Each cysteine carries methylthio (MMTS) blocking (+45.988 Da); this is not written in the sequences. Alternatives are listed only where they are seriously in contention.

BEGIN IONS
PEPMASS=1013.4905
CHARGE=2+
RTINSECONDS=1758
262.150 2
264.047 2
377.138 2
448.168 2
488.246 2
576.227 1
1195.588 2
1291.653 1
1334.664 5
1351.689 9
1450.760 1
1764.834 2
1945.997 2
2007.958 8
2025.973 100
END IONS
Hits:
  CNLAQVPAHAVMTRPESR: 90%
Chemical formula: C83H140N28O25S3
Calculated monoisotopic mass: 2024.9707 Da
Mass error: -2.1 ppm
Bond coverage: 6 of 17
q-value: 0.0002
Annotation: 262.15 = y2, 264.05 = b2, 448.17 = b4, 488.25 = y4, 576.23 = b5, 1334.66 = y12-NH3, 1351.69 = y12, 1450.76 = y13, 1764.83 = b16, 2025.97 = prec

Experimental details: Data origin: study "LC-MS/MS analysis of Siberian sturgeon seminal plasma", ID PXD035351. organism=Acipenser baerii. Conditions of this sample: material: seminal plasma; treatment: LH-RH injection. Protein digestion was performed with trypsin. Recorded on Orbitrap Exploris 480.